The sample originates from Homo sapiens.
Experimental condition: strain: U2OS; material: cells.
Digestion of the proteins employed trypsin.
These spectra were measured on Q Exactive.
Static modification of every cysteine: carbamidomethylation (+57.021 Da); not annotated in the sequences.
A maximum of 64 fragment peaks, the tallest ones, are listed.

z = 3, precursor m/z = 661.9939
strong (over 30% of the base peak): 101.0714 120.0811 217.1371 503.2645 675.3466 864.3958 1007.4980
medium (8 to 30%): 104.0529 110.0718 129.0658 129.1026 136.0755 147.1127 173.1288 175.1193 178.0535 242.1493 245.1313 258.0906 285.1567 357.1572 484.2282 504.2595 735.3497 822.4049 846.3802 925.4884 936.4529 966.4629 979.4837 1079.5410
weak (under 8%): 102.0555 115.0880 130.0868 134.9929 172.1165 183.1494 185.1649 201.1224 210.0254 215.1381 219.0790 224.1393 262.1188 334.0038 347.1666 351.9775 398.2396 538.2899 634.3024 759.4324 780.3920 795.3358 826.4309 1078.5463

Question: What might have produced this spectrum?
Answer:
#1 EREFLFNAIETMPCVK - 99%

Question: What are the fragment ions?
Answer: 147.1127 (y1), 503.2645 (y4), 634.3024 (y5), 735.3497 (y6), 864.3958 (y7), 675.3466 (b5), 822.4049 (b6), 936.4529 (b7), 1007.4980 (b8), 504.2595 (b8++), 129.1026 (y1-H2O), 130.0868 (y1-NH3), 846.3802 (y7-H2O), 102.0555 (a1), 258.0906 (int PC), 262.1188 (int FN), 357.1572 (int PCV), 104.0529 (imm. M), 120.0811 (imm. F)

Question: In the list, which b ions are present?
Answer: b5, b6, b7 and b8.

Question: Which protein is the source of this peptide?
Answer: Ribonucleoside-diphosphate reductase subunit M2 (RRM2, P31350), residues 189 to 204.